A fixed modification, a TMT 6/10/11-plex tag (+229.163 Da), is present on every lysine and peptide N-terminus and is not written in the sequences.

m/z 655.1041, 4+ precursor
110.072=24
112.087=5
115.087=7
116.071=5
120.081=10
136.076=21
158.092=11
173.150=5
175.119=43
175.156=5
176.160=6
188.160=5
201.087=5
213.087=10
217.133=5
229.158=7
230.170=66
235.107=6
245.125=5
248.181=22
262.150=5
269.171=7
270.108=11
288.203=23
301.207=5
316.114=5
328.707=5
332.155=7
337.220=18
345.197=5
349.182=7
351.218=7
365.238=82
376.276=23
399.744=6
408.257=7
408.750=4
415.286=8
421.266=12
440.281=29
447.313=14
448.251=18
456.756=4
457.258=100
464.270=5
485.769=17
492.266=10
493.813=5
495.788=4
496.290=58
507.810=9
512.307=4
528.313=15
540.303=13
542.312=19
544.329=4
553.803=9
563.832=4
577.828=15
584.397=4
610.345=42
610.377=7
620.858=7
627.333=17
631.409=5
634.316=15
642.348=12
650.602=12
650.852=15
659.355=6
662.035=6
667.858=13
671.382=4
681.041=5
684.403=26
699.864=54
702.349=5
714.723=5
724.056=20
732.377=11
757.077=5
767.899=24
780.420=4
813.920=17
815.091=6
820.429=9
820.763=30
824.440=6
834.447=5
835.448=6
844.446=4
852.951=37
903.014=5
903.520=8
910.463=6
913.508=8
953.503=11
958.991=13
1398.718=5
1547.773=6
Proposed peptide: ARPFPDGLAEDIDKGEVSSR
Match confidence: 0.99
Alternatives: none close
Modified residues: only the fixed ones
Elemental formula: C108[13C]8H187N29[15N]2O37
Theoretical neutral mass: 2616.3913 Da
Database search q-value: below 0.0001
Protein: Elongation factor 2 (EEF2, A0A3Q2IB08)
Protein's organism: Equus caballus
Observed mass: 2616.387 Da
Order not fixed by the main ion series: P3-F4
Fragment ions: 175.12 [y1] | 262.15 [y2] | 349.18 [y3] | 448.25 [y4] | 634.32 [y6] | 496.29 [y7(2+)] | 553.80 [y8(2+)] | 610.35 [y9(2+)] | 667.86 [y10(2+)] | 732.38 [y11(2+)] | 767.90 [y12(2+)] | 824.44 [y13(2+)] | 852.95 [y14(2+)] | 910.46 [y15(2+)] | 958.99 [y16(2+)] | 301.21 [b1] | 229.16 [b2(2+)] | 351.22 [b4(2+)] | 399.74 [b5(2+)] | 913.51 [b6] | 457.26 [b6(2+)] | 485.77 [b7(2+)] | 542.31 [b8(2+)] | 577.83 [b9(2+)] | 642.35 [b10(2+)] | 1398.72 [b11] | 699.86 [b11(2+)] | 813.92 [b13(2+)] | 662.04 [b14(3+)] | 681.04 [b15(3+)] | 724.06 [b16(3+)] | 757.08 [b17(3+)] | 158.09 [y1-17] | 245.13 [y2-17] | 332.16 [y3-17] | 440.28 [b2-17] | 269.17 [b3-17(2+)] | 684.40 [b4-17] | 953.50 [b7-17] | 650.60 [precursor-18(4+)] | 650.85 [precursor-17(4+)] | 201.09 [internal AE] | 213.09 [internal PD] | 270.11 [internal PDG] | 316.11 [internal AED] | 415.29 [internal KG] | 544.33 [internal KGE] | 659.36 [internal DKGE] | 112.09 [R-17 immonium] | 120.08 [F immonium] | 230.17 [intact tag]

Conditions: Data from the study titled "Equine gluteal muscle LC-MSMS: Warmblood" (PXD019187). This sample is of Equus caballus origin. The study asks which molecular changes drive myofibrillar myopathy (MFM) in Warmblood horses. Gluteus medius biopsies from 5 MFM and 4 control Warmblood horses were profiled by TMT10 quantitative proteomics alongside a separate mRNA-seq dataset. Snap-frozen gluteal muscle in RIPA buffer; FASP trypsin digest; C18 desalting; TMT10 labelling, pooled; OFFGEL fractionation into 12 fractions; EASY-nLC 1200 C18 nano-LC; Q Exactive HF-X, top 20 HCD. Sample conditions: strain: Warmblood; material: gluteus medius muscle; mixed groups: myofibrillar myopathy and control horses in one TMT10 set; extract: RIPA buffer protein extract, tryptic peptides. Digestion enzyme: trypsin.